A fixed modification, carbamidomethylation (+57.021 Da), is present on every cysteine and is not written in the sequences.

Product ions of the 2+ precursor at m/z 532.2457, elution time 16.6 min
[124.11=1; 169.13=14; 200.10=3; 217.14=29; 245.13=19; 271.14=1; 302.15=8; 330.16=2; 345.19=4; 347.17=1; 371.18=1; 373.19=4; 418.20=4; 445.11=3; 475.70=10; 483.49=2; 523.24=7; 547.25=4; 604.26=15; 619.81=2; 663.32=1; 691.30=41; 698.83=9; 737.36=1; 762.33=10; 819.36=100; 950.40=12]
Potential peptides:
1. LMGASGEAGDR: 0.99
Chemical formula: C41H70N14O17S
Calculated monoisotopic mass: 1062.4764 Da
Share of listed intensity explained: 87%
Bond coverage: 8 of 10
Precursor neutral mass: 1062.477 Da
Explained peaks:
217.14 a2
245.13 b2
302.15 b3
345.19 a4
347.17 y3
373.19 b4
418.20 y4
475.70 y10²⁺
523.24 parent-H2O²⁺
547.25 y5
604.26 y6
691.30 y7
762.33 y8
819.36 y9
950.40 y10

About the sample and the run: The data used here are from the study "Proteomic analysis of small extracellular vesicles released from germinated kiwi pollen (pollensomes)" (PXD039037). The sample was sourced from Actinidia chinensis. Sample details: material: extracellular vesicles from pollen; treatment: germinated pollen; medium: germination medium (10% sucrose, boric acid, calcium nitrate). Proteolytic enzyme: trypsin. What were the spectra measured on? TripleTOF 6600.